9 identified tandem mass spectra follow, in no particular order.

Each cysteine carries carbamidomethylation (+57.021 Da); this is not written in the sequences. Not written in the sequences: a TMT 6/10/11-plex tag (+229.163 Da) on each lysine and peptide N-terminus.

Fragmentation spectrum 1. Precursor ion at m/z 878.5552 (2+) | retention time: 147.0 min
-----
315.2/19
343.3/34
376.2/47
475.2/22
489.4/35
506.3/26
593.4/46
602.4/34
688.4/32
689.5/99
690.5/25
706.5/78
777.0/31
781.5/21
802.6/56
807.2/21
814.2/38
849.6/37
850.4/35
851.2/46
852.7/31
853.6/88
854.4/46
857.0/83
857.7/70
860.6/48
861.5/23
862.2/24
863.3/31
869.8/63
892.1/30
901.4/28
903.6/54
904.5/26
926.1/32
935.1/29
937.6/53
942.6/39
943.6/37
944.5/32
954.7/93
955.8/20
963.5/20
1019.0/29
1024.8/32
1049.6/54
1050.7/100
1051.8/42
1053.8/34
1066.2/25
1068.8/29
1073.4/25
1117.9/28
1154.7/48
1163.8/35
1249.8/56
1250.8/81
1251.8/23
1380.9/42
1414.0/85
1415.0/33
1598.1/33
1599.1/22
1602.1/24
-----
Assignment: IYSLFTLSLLK, probability 0.99
Error: +0.4 ppm
Explained intensity: 55%
Annotated peaks: 376.2: y1, 489.4: y2, 602.4: y3, 689.5: y4, 802.6: y5, 903.6: y6, 1050.7: y7, 1163.8: y8, 1250.8: y9, 1414.0: y10, 343.3: b1, 506.3: b2, 593.4: b3, 706.5: b4, 853.6: b5, 954.7: b6, 1154.7: b8, 1380.9: b10, 688.4: b4-H2O, 1049.6: b7-H2O, 1249.8: b9-H2O, 315.2: a1, 869.8: precursor-H2O++, 690.5: y4 M+1, 904.5: y6 M+1, 955.8: b6 M+1, 1051.8: y7 M+1, 1251.8: y9 M+1, 1415.0: y10 M+1

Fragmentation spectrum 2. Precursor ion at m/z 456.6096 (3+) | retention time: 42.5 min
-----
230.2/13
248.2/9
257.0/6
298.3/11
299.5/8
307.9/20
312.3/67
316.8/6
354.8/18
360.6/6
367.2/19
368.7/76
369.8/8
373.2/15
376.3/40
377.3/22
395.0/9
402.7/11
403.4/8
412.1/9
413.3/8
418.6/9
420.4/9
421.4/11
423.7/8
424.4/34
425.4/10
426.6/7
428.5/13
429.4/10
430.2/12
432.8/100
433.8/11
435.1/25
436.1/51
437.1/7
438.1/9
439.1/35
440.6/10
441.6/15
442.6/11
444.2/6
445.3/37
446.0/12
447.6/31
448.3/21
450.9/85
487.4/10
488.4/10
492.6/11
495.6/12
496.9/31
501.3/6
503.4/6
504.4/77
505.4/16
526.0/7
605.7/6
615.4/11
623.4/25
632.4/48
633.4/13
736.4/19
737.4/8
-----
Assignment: HQQLQQK, probability 0.99
Error: -1.2 ppm
Explained intensity: 52%
Annotated peaks: 376.3: y1, 504.4: y2, 632.4: y3, 316.8: y3++, 373.2: y4++, 501.3: y6++, 367.2: b1, 248.2: b2++, 623.4: b3, 312.3: b3++, 736.4: b4, 368.7: b4++, 432.8: b5++, 496.9: b6++, 615.4: y3-NH3, 450.9: precursor-H2O+++, 505.4: y2 M+1, 633.4: y3 M+1, 737.4: b4 M+1

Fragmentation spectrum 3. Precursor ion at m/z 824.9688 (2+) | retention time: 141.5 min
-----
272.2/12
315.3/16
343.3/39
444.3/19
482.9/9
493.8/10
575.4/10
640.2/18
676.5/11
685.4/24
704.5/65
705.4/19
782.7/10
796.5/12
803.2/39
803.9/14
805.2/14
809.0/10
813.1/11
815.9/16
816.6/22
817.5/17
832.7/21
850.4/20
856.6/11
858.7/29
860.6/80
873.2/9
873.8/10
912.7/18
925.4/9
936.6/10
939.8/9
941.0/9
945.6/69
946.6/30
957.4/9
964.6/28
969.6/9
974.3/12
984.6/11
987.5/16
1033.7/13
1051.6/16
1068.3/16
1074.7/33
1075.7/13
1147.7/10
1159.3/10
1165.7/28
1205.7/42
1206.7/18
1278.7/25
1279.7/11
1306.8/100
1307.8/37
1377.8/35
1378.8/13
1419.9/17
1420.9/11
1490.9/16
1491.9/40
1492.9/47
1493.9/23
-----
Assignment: ITMELFSNIVPR, probability 0.99
Error: +0.6 ppm
Explained intensity: 53%
Annotated peaks: 272.2: y2, 685.4: y6, 832.7: y7, 945.6: y8, 1074.7: y9, 1205.7: y10, 1306.8: y11, 444.3: b2, 575.4: b3, 704.5: b4, 817.5: b5, 964.6: b6, 1051.6: b7, 1165.7: b8, 1278.7: b9, 1377.8: b10, 1033.7: b7-H2O, 1147.7: b8-H2O, 315.3: a1, 676.5: a4, 343.3: b1 or y6++, 705.4: b4 M+1, 1075.7: y9 M+1, 1206.7: y10 M+1, 1279.7: b9 M+1, 1307.8: y11 M+1, 1378.8: b10 M+1

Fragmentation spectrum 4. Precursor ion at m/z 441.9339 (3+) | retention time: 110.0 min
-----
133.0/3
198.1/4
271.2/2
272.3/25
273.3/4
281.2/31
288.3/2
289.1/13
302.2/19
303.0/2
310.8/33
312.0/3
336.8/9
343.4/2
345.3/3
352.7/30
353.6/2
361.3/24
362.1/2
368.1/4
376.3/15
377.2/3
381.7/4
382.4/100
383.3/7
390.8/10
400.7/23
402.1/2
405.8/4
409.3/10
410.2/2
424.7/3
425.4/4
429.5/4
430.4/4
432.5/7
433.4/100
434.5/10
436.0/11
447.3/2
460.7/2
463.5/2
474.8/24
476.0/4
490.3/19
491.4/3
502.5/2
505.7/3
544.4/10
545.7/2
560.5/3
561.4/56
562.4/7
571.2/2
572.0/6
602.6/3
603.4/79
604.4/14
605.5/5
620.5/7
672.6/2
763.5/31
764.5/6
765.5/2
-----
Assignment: IFLCQGK, probability 0.99
Error: +0.9 ppm
Explained intensity: 67%
Annotated peaks: 376.3: y1, 433.4: y2, 561.4: y3, 281.2: y3++, 361.3: y4++, 343.4: b1, 490.3: b2, 603.4: b3, 302.2: b3++, 763.5: b4, 382.4: b4++, 474.8: b6++, 544.4: y3-NH3, 436.0: precursor-H2O+++, 377.2: y1 M+1, 434.5: y2 M+1, 562.4: y3 M+1, 604.4: b3 M+1, 764.5: b4 M+1

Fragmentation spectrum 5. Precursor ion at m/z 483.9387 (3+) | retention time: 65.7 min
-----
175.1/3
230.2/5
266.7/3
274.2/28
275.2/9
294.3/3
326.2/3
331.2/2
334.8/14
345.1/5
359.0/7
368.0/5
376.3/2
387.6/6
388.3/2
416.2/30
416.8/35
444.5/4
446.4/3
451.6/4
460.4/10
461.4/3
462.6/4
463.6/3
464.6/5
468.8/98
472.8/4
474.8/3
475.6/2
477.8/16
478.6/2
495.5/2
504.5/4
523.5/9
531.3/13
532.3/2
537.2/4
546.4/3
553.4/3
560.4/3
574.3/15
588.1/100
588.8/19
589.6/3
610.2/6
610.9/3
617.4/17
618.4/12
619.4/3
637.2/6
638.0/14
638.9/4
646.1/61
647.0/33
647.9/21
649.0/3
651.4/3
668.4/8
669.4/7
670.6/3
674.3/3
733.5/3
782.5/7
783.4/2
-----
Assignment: TPGPSLHADAVR, probability 0.99
Error: +0.3 ppm
Explained intensity: 13%
Annotated peaks: 175.1: y1, 274.2: y2, 531.3: y5, 668.4: y6, 334.8: y6++, 560.4: y11++, 331.2: b1, 782.5: b6, 460.4: y4 or b7++, 532.3: y5 M+1, 783.4: b6 M+1

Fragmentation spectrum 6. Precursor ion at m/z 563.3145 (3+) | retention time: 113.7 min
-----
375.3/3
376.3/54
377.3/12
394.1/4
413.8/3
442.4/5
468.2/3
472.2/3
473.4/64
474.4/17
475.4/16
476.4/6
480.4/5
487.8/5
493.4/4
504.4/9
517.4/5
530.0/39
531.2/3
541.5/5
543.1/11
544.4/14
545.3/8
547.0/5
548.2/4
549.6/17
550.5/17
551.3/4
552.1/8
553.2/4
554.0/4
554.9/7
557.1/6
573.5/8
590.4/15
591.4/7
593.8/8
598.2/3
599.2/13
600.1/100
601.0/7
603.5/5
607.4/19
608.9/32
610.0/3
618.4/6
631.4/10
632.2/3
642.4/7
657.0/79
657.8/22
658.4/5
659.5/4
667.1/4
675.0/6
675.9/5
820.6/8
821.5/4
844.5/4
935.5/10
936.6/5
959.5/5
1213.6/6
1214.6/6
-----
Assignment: LVTGGYDYDVK, probability 0.99
Error: -1.0 ppm
Explained intensity: 30%
Annotated peaks: 376.3: y1, 590.4: y3, 442.4: b2, 820.6: b6, 935.5: b7, 549.6: b8++, 1213.6: b9, 607.4: b9++, 657.0: b10++, 377.3: y1 M+1, 591.4: y3 M+1, 821.5: b6 M+1, 936.6: b7 M+1

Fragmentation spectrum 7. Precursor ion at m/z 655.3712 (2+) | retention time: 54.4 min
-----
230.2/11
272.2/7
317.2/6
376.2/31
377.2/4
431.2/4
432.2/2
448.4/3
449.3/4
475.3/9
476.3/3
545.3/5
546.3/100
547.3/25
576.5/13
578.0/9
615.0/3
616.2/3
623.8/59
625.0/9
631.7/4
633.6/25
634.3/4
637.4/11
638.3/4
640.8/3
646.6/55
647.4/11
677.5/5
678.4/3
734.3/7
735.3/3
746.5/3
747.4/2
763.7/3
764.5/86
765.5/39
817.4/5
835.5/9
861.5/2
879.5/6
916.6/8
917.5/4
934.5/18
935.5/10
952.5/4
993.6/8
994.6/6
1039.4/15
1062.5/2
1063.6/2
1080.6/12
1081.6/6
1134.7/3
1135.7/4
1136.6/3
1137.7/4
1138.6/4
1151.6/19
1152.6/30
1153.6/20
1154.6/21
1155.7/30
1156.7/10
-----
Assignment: SNDSTTVK, probability 0.99
Error: -0.9 ppm
Explained intensity: 55%
Annotated peaks: 376.2: y1, 475.3: y2, 576.5: y3, 677.5: y4, 764.5: y5, 879.5: y6, 993.6: y7, 317.2: b1, 431.2: b2, 546.3: b3, 734.3: b5, 835.5: b6, 934.5: b7, 746.5: y5-H2O, 861.5: y6-H2O, 817.4: b6-H2O, 916.6: b7-H2O, 646.6: precursor-H2O++, 377.2: y1 M+1, 476.3: y2 M+1, 547.3: b3 M+1, 735.3: b5 M+1, 765.5: y5 M+1, 935.5: b7 M+1, 994.6: y7 M+1

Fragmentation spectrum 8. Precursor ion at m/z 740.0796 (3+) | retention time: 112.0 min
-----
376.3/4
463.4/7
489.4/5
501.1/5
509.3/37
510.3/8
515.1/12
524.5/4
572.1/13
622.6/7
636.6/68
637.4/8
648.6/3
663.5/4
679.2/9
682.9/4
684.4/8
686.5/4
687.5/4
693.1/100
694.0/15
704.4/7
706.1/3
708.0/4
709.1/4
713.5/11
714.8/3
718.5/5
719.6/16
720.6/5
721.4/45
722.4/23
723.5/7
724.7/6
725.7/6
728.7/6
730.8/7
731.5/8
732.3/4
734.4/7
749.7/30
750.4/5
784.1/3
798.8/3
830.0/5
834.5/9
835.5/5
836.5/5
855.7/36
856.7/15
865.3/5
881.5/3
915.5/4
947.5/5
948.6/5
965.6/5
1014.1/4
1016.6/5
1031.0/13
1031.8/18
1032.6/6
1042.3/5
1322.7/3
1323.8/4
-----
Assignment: KSGPSLNELIPDGYNR, probability 0.99
Error: +0.5 ppm
Explained intensity: 62%
Annotated peaks: 509.3: y4, 721.4: y6, 834.5: y7, 947.5: y8, 731.5: b3, 915.5: b5, 515.1: b6++, 572.1: b7++, 636.6: b8++, 693.1: b9++, 749.7: b10++, 855.7: b12++, 965.6: b14++, 704.4: y6-NH3, 713.5: b3-H2O, 684.4: b9-H2O++ or b9-NH3++, 510.3: y4 M+1, 722.4: y6 M+1, 732.3: b3 M+1, 835.5: y7 M+1

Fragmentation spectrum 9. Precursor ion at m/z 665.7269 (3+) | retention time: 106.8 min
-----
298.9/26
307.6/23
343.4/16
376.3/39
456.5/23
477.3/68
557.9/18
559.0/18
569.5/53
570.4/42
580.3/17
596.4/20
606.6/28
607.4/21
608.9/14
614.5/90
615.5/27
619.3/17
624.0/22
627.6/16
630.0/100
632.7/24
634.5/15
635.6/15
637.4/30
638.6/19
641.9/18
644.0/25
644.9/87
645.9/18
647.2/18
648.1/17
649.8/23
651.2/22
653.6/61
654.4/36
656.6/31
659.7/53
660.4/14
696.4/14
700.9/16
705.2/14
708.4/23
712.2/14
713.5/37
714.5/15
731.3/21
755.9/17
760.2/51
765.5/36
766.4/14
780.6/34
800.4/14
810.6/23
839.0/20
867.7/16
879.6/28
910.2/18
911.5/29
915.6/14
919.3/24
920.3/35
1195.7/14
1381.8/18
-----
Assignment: IILPNVNSDSVHTK, probability 0.99
Error: +1.1 ppm
Explained intensity: 40%
Annotated peaks: 376.3: y1, 477.3: y2, 614.5: y3, 713.5: y4, 800.4: y5, 915.6: y6, 559.0: y8++, 343.4: b1, 456.5: b2, 569.5: b3, 780.6: b5, 879.6: b6, 1195.7: b9, 641.9: b10++, 1381.8: b11, 760.2: b12++, 810.6: b13++, 596.4: y3-H2O, 696.4: y4-NH3, 656.6: y10-H2O++, 659.7: precursor-H2O+++, 615.5: y3 M+1, 714.5: y4 M+1

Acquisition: In terms of species, the sample is from Homo sapiens. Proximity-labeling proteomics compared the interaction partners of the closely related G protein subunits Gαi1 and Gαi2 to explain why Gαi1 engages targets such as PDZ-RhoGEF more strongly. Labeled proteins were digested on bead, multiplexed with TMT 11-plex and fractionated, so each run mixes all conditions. Enzyme: trypsin. Tandem mass spectra were obtained on Orbitrap Fusion by means of CID fragmentation. Fragment tolerance: 0.5 m/z.